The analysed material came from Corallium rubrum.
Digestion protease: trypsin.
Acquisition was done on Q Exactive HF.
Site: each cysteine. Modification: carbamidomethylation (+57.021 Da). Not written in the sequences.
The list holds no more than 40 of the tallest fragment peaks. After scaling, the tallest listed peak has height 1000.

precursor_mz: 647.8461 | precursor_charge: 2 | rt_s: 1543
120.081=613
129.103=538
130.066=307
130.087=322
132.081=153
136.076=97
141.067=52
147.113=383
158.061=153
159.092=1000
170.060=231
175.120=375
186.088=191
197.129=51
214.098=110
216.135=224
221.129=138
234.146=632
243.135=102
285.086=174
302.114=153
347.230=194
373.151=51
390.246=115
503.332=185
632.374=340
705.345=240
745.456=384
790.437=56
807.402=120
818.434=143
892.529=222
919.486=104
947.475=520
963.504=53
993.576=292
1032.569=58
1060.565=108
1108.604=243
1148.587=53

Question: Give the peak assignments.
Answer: 120.081 F immonium, 159.092 W immonium, 175.120 y1, 216.135 int. SK, 243.135 int. IE, 285.086 b2-NH3, 302.114 b2, 390.246 y3, 503.332 y4, 632.374 y5, 745.456 y6, 892.529 y7, 993.576 y8, 1108.604 y9

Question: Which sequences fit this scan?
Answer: WN[Deamidated]TFIELSKR
Confidence: high, 99%
Could also be: none

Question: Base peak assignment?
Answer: m/z 159.092 = W immonium; the immonium ion of tryptophan.

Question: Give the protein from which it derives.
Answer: Scleritin (I1VRM5), residues 58 to 67.

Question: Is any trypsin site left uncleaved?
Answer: Number missed: 1, directly after K9.

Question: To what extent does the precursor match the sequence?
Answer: Against the calculated m/z of 647.8431, the error is +4.6 ppm.